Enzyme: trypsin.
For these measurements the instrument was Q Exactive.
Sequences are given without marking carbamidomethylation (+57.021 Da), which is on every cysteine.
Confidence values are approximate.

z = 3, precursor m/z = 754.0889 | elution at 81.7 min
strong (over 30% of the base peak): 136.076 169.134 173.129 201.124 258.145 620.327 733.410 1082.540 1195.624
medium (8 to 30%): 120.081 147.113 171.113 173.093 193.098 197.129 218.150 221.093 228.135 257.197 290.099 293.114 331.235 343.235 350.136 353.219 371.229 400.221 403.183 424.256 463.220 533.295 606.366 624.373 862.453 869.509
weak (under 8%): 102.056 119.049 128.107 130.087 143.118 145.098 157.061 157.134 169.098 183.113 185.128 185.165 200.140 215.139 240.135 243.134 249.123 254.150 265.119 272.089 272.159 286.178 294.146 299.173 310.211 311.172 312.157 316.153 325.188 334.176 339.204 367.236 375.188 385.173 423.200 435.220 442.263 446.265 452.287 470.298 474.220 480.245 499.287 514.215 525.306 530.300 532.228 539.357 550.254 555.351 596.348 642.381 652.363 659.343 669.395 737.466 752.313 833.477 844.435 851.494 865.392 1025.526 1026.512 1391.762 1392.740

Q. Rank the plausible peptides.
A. SIGLVTALNPVLGYEISSDIAK 0.99

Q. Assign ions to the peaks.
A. 102.056 is Imm-E, 130.087 is y1-NH3, 136.076 is Imm-Y, 143.118 is int(IG-CO), 145.098 is int(TA-CO), 147.113 is y1, 157.134 is int(AL-CO), 169.134 is int(PV-CO), 171.113 is int(IG), 173.093 is int(TA), 173.129 is a2, 183.113 is b2-H2O, 185.128 is int(AL), 193.098 is int(GY-CO), 197.129 is int(PV), 200.140 is y2-H2O, 201.124 is b2, 215.139 is int(EI-CO), 218.150 is y2, 221.093 is int(GY), 228.135 is int(LN), 240.135 is b3-H2O, 243.134 is int(EI), 254.150 is int(VTA-H2O), 258.145 is b3, 265.119 is int(YE-CO), 272.089 is int(SSD-H2O), 272.159 is int(VTA), 286.178 is int(TAL), 290.099 is int(SSD), 293.114 is int(YE), 299.173 is int(ALN), 310.211 is int(PVL), 311.172 is int(NPV), 316.153 is int(SDI), 325.188 is int(LNP), 331.235 is y3, 334.176 is int(LGY), 343.235 is a4, 350.136 is int(GYE), 353.219 is b4-H2O, 367.236 is int(PVLG), 371.229 is b4, 400.221 is int(TALN), 403.183 is int(ISSD), 424.256 is int(LNPV), 446.265 is y4, 452.287 is b5-H2O, 463.220 is int(LGYE), 470.298 is b5, 530.300 is int(PVLGY), 533.295 is y5, 620.327 is y6, 624.373 is b7-H2O, 642.381 is b7, 659.343 is int(PVLGYE), 733.410 is y7, 844.435 is y8-H2O, 851.494 is b9-H2O, 862.453 is y8, 869.509 is b9, 1025.526 is y9, 1082.540 is y10, 1195.624 is y11

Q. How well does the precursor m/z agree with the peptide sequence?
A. Compared with the calculated m/z (754.0860), the error amounts to +3.8 ppm.